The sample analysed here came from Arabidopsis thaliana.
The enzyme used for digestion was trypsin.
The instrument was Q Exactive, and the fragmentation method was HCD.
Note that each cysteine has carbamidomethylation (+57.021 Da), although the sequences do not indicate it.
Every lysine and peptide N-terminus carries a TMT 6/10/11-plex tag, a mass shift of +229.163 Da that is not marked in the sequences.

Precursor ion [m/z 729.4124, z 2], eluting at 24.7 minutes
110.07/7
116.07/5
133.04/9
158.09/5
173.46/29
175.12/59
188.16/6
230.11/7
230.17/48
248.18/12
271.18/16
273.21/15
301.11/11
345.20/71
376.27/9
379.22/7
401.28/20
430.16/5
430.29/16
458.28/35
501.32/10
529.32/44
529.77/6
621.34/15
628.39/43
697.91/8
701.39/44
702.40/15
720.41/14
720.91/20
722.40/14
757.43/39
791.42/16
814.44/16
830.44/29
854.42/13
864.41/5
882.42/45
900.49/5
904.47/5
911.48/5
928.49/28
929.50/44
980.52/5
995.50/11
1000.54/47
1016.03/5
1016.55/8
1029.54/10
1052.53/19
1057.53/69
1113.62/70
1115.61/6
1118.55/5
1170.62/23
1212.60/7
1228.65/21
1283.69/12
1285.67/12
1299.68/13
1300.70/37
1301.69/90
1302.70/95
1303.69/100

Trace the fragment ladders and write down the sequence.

Charge 2+ and m/z 729.4124 put the neutral mass of the precursor at 1456.810 Da.

y ladder from the C-terminus, baseline water + proton = 19.018:
y1 175.12: +156.10 = R
y3 401.28: +226.16 = a mass that would fit L/I + L/I
y? 701.39: +300.11 = tentatively H + Y, or N + W, order unknown
y? 830.44: +129.05 = E
y? 929.50: +99.06 = V
y? 1000.54: +71.04 = A
y? 1113.62: +113.08 = L/I
Interval from the last y ion to the full peptide (MH+): 344.20 = D with the terminal +229.16

b ladder from the N-terminus, baseline proton = 1.007:
b1 345.20: +344.19 = D with the terminal +229.16
b2 458.28: +113.08 = L/I
b4 628.39: +170.11 = tentatively A + V, or G + L/I, order unknown
b5 757.43: +129.04 = E
b6 814.44: +57.01 = G
b7 928.49: +114.05 = N
b8 1057.53: +129.04 = E
b9 1170.62: +113.09 = L/I
b10 1283.69: +113.07 = L/I
Gap from the last b ion to MH+ - H2O: 156.12 = R

The peptide matched here is DLAVEGNEIIR; its mass is calculated as 1456.809 Da. Caveat: nothing in these steps tells L from I.

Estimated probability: 0.99
Peak identities:
158.09 → y1-NH3
175.12 → y1
230.17 → tag ion
271.18 → y2-NH3
301.11 → internal-EGN
345.20 → b1
401.28 → y3
430.16 → internal-EGNE
430.29 → a2
458.28 → b2
501.32 → a3
628.39 → b4
701.39 → y6
720.41 → precursor-H2O^2
720.91 → precursor-H2O^2 isotope
757.43 → b5
814.44 → b6
830.44 → y7
900.49 → a7
928.49 → b7
929.50 → y8
1000.54 → y9
1029.54 → a8
1057.53 → b8
1113.62 → y10
1170.62 → b9
1283.69 → b10